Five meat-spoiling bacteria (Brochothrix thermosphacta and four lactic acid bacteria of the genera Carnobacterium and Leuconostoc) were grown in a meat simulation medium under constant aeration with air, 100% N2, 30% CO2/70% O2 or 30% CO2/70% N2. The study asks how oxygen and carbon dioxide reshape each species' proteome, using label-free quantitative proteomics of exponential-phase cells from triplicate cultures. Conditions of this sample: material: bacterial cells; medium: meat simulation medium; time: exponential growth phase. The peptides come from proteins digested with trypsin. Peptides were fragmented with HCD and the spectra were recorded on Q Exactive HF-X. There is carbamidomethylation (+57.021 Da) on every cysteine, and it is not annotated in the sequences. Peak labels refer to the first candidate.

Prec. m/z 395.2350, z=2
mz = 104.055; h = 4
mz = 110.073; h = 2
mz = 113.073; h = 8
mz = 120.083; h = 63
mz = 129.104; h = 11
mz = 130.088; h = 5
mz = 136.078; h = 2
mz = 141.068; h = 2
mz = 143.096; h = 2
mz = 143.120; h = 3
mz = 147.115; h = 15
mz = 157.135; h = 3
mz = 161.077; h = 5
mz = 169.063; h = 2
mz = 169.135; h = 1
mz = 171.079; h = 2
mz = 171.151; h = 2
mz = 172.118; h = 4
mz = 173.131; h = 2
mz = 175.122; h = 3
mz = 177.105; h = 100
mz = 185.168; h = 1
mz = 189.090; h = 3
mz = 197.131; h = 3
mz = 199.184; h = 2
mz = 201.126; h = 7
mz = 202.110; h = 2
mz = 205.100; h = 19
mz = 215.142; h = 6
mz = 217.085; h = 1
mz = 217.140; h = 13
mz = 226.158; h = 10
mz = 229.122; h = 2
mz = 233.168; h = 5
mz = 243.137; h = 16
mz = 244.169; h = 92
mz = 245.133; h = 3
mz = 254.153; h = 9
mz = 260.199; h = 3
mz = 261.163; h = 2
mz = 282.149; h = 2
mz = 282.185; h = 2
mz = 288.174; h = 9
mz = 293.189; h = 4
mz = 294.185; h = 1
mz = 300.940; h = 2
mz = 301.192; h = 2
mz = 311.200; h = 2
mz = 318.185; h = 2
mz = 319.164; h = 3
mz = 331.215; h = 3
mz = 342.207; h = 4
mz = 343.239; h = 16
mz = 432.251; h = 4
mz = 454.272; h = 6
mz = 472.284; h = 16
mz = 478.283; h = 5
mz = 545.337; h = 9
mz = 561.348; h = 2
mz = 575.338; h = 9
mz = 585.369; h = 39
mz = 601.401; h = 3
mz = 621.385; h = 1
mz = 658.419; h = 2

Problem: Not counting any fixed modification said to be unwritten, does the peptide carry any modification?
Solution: Modifications to report: none.

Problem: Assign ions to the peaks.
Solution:
Imm-F: 120.08
y1-18: 129.10
y1-17: 130.09
y1: 147.12
VP-28 internal: 169.14
a2: 177.11
VP internal: 197.13
EV-28 internal: 201.13
b2: 205.10
LE-28 internal: 215.14
y2-18: 226.16
EV internal: 229.12
FL-28 internal: 233.17
LE internal: 243.14
y2: 244.17
FL internal: 261.16
y5^2: 293.19
b3: 318.19
LEV internal: 342.21
y3: 343.24
y4-18: 454.27
y4: 472.28
y5: 585.37

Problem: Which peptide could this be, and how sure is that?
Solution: GFLEVPK
ID confidence: near certain, 98%

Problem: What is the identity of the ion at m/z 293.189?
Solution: What appears at m/z 293.189 is y5^2, namely the last 5 residues (LEVPK), charge 2+.

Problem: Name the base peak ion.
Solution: The peak at m/z 177.105 is the ion a2, which here means the first 2 residues (GF), charge 1+, minus CO.